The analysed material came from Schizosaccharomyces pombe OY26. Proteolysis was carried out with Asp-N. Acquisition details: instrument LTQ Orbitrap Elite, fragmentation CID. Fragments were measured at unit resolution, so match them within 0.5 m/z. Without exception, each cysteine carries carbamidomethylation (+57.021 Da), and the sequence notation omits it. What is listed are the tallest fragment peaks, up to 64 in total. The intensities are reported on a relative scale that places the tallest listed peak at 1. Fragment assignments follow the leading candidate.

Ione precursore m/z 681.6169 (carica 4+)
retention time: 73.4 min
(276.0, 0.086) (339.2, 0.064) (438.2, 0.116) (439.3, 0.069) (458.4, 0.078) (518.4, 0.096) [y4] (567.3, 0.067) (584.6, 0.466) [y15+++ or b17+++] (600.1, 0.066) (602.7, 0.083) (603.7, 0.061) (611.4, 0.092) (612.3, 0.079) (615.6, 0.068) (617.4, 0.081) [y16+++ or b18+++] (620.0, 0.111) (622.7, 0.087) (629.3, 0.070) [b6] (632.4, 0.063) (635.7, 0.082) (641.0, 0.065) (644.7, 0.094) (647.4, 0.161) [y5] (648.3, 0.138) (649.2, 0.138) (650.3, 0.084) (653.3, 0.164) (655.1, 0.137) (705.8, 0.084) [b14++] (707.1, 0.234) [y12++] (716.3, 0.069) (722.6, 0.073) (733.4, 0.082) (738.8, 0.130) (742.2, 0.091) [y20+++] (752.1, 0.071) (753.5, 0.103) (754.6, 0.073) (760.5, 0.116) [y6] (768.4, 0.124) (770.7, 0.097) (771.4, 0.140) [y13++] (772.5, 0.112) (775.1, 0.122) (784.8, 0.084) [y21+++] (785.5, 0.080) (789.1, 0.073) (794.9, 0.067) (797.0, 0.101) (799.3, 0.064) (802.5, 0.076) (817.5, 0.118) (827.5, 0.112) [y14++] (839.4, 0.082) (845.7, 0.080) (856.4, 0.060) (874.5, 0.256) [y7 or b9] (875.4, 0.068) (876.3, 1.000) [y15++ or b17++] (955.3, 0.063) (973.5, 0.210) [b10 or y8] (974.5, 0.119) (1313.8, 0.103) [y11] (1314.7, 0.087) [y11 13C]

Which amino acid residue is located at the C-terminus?
Lysine, i.e. K.

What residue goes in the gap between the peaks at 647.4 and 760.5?
The match is leucine or isoleucine (L/I): gap 113.1, residue mass 113.1.

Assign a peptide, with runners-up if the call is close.
DAANKEASSVPLKVPDKVNIEIEEK, probability 0.99

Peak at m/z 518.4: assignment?
At m/z 518.4 the ion is y4, which denotes the last 4 residues (IEEK), charge 1+.

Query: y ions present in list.
y4, y5, y6, y11, y12, y13, y14, y20 and y21.

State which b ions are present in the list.
b6 and b14.

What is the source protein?
Lon protease homolog, mitochondrial (pim1, Q09769), residues 811 to 835.